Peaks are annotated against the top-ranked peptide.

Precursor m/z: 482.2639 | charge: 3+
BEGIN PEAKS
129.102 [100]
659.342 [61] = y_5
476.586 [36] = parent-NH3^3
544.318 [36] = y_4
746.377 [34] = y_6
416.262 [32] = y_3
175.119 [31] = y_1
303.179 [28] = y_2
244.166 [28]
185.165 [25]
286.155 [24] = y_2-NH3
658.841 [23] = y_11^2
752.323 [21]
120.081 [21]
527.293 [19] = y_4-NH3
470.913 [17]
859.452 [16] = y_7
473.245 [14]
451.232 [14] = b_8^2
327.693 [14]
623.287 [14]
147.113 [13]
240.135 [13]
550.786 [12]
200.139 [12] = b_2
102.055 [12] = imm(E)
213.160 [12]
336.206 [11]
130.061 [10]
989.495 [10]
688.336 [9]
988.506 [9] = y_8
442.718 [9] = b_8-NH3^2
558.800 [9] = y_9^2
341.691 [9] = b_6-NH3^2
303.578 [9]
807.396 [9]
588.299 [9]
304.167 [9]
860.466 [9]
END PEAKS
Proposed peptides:
1. KAEKELSDQIQR	0.99
Calculated monoisotopic mass: 1443.7682 Da
Intensity explained: 51%
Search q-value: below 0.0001
Taxon: Bos taurus
Measured neutral mass: 1443.770 Da
Residues the ladder does not order: none

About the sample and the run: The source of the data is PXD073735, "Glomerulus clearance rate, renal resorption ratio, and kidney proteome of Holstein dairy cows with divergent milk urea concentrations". The sample was sourced from Bos taurus. The proteins were cleaved with trypsin. Which instrument? Q Exactive HF.